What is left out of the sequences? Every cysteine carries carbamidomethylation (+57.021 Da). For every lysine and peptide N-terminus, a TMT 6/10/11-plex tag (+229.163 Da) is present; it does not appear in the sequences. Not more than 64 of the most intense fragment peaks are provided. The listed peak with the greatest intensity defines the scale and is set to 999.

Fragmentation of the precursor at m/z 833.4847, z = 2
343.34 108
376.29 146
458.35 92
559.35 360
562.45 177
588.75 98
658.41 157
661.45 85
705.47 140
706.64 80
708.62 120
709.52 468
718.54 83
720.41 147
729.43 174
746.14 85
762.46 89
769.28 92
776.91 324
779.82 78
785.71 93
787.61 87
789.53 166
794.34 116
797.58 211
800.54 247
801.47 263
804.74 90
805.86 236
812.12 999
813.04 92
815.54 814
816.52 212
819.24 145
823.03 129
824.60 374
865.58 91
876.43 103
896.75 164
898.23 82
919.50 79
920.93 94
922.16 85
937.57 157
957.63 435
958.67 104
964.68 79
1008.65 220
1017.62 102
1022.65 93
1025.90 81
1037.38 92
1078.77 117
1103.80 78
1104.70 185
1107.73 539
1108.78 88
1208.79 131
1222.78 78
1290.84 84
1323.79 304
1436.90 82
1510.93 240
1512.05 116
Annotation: 343.34 -> b1, 376.29 -> y1, 559.35 -> b3, 562.45 -> y2, 658.41 -> b4, 709.52 -> y3, 729.43 -> b5, 919.50 -> y5-H2O, 937.57 -> y5, 957.63 -> b7, 958.67 -> b7 13C, 1008.65 -> y6, 1104.70 -> b8, 1107.73 -> y7, 1108.78 -> y7 13C, 1222.78 -> y8, 1290.84 -> b9, 1323.79 -> y9
Peptide call: ITDVALDFWK, very strong
Mods: only the fixed ones; Theoretical neutral mass: 1664.9543 Da; Precursor mass error: +0.3 ppm; Bond coverage: 8 of 9; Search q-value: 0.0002; Precursor neutral mass: 1664.955 Da; Order taken from the database: L6-D7

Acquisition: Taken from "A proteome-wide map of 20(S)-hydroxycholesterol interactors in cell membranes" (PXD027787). The sample was prepared from Mus musculus. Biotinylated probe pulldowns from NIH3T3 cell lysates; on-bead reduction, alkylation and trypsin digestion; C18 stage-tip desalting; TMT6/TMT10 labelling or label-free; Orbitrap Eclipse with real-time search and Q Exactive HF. Sample conditions: strain: NIH3T3; material: cell lysate; extract: biotinylated 20(S)-hydroxycholesterol probe pulldown; method: TMT10plex labelling, real-time search. Digestion was done with trypsin. Fragmentation was carried out by CID. Fragments were measured at unit resolution, so match them within 0.5 m/z.